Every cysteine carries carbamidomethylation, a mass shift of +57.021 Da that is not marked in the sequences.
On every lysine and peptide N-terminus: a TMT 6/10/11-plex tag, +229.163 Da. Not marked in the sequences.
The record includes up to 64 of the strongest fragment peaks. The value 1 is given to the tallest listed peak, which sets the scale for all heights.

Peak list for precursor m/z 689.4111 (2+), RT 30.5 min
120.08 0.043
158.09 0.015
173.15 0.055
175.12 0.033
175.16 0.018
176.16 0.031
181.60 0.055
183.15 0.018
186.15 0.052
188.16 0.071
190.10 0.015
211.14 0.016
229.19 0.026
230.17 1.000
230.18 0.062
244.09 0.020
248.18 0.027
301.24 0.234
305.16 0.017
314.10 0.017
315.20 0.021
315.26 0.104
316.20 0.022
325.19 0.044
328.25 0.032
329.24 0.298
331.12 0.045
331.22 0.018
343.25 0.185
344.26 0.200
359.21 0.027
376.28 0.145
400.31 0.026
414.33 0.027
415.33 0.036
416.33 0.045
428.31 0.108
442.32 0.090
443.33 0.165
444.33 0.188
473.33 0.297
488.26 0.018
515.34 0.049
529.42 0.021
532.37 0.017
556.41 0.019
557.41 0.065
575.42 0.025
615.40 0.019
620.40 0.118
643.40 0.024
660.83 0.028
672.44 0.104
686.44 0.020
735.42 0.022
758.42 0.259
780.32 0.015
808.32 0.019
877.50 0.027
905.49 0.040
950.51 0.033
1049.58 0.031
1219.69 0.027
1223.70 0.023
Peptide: VVSQDFPK
How sure: secure, 99%
Modified residues: only the fixed ones
Theoretical neutral mass: 1376.8069 Da
Intensity explained: 57%
Bond coverage: 7 of 7
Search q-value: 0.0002
Source protein: Glutamate receptor 1 (Gria1, P19490)
Location: 879-886
Protein's organism: Rattus norvegicus
Order not fixed by the main ion series: none
Peak identities:
376.28 y1+
473.33 y2+
620.40 y3+
735.42 y4+
950.51 y6+
1049.58 y7+
329.24 b1+
428.31 b2+
515.34 b3+
643.40 b4+
758.42 b5+
905.49 b6+
359.21 y4-H2O++
301.24 a1+
400.31 a2+
615.40 a4+
877.50 a6+
331.12 internal-SQD
120.08 imm. F
230.17 whole tag

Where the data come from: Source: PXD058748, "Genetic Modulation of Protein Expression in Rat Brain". The sample was prepared from Rattus norvegicus. Conditions of this sample: material: whole brain. Digested with trypsin. Note that the data were acquired on Orbitrap Fusion with HCD fragmentation.